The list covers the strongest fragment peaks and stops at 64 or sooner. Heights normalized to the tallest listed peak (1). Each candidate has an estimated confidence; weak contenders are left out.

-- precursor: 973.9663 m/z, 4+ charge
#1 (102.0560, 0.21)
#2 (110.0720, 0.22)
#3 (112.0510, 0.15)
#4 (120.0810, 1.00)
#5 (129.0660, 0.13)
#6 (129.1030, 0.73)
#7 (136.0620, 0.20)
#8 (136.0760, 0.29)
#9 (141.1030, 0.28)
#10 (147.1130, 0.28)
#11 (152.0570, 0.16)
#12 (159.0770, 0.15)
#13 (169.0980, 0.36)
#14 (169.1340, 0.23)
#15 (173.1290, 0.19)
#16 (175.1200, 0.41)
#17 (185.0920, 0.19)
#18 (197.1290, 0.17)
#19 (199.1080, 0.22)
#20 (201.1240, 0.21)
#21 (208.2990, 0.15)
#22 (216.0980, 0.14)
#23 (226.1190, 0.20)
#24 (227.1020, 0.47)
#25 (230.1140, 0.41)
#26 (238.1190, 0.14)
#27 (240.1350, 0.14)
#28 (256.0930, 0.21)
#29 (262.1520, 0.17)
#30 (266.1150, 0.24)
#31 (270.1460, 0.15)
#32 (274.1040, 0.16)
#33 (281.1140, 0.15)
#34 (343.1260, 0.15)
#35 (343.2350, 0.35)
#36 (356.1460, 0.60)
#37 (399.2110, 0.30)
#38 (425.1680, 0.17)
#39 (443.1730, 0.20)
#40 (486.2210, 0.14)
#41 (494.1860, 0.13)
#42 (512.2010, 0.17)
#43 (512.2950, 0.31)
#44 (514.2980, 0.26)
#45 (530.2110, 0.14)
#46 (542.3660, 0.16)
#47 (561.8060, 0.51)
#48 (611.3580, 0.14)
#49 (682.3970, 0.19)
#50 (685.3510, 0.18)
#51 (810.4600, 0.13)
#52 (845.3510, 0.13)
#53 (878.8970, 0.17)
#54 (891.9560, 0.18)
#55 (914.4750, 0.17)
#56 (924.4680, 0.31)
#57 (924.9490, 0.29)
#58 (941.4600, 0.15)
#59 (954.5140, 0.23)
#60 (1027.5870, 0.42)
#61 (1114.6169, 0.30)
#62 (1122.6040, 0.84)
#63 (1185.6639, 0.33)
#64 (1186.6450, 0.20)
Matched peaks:
147.1130 y_1
343.2350 y_3
542.3660 y_5
1027.5870 y_10
514.2980 y_10^2+
1114.6169 y_11
1185.6639 y_12
914.4750 y_18^2+
159.0770 b_2
274.1040 b_3
129.1030 y_1-H2O
256.0930 b_3-H2O
102.0560 imm. E
Candidate: ASDAS[Phospho]PEM[Oxidation]EQVKGNELAIVPEESSIASPSSVDAKPVK
Probability: 85%
Runners-up: none of these 15%
Molecular formula: C161H267N42O65PS; Calculated mass: 3891.8337 Da; Precursor mass error: +0.6 ppm; Intensity explained: 23%; Cleavages seen: 9 of 36; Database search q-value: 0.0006; Protein match: Peptidase S59 domain-containing protein (NCU04784, Q7S6Q1); Order taken from the database: A1-S2, A4-V19, P20-I25, P28-D32, A33-K34, P35-V36

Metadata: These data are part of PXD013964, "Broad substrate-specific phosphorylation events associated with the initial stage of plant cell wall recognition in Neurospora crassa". Origin (species): Neurospora crassa. The sample: strain: FGSC 2489; genotype: wild type; medium: Vogel's salts, pre-grown on 2% sucrose; treatment: D-galacturonic acid + L-rhamnose; dose: 1 mM each; time: 2 minute; extract: IMAC phosphopeptide enrichment. Enzyme used for proteolysis: trypsin. The mass spectrometer was Q Exactive.